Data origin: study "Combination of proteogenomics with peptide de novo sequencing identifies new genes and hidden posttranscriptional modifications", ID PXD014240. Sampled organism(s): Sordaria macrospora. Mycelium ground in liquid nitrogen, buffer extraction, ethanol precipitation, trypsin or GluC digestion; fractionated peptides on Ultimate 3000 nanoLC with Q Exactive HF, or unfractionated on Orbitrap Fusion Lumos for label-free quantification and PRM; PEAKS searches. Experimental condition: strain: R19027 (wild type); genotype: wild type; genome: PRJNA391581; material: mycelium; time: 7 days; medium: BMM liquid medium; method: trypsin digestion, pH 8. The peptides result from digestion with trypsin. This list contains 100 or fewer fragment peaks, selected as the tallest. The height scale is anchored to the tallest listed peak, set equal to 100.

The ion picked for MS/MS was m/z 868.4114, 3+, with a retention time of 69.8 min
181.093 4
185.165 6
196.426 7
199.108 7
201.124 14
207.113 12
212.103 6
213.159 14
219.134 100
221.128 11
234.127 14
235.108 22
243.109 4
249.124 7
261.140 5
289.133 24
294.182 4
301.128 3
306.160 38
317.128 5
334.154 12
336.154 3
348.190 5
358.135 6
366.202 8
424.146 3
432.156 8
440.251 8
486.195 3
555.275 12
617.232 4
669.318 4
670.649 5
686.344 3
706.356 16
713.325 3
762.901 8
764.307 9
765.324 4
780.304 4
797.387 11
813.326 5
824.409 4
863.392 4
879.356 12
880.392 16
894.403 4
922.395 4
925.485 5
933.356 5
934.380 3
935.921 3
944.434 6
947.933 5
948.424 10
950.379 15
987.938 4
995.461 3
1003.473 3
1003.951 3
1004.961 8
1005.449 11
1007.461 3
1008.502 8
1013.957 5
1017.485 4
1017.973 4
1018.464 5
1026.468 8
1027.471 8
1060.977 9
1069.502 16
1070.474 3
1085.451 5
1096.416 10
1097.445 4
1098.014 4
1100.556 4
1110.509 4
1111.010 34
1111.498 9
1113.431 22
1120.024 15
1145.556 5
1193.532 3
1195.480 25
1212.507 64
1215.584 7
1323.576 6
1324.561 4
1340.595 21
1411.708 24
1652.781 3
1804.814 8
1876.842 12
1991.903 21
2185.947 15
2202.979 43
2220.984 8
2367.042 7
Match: WFDSNYHYVKPTLQDNQTFSL (near certain, 99%)
Molecular formula: C121H167N29O36; Error: -0.2 ppm; Bond coverage: 10 of 20; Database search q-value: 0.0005; Organism: Sordaria macrospora; Peptide ends: one end was not made by the enzyme
What each peak is:
int PT 199.108
y2-H2O 201.124
int FS-CO 207.113
y2 219.134
int TF-CO 221.128
int FS 235.108
int NQ 243.109
int TF 249.124
int YH 301.128
a2 306.160
b2 334.154
int TFS 336.154
y3-H2O 348.190
int QDN 358.135
y3 366.202
int PTLQ 440.251
int QDNQ 486.195
int PTLQD 555.275
int PTLQDN 669.318
b6 813.326
b7-NH3 933.356
b15++ 947.933
b7 950.379
b16++ 1004.961
y18-NH3++ 1069.502
a8 1085.451
b8-NH3 1096.416
b18-H2O++ 1110.509
b18-NH3++ 1111.010
b8 1113.431
b9-NH3 1195.480
b9 1212.507
b10-NH3 1323.576
b10 1340.595
b15-H2O 1876.842
b16-NH3 1991.903
b18-NH3 2220.984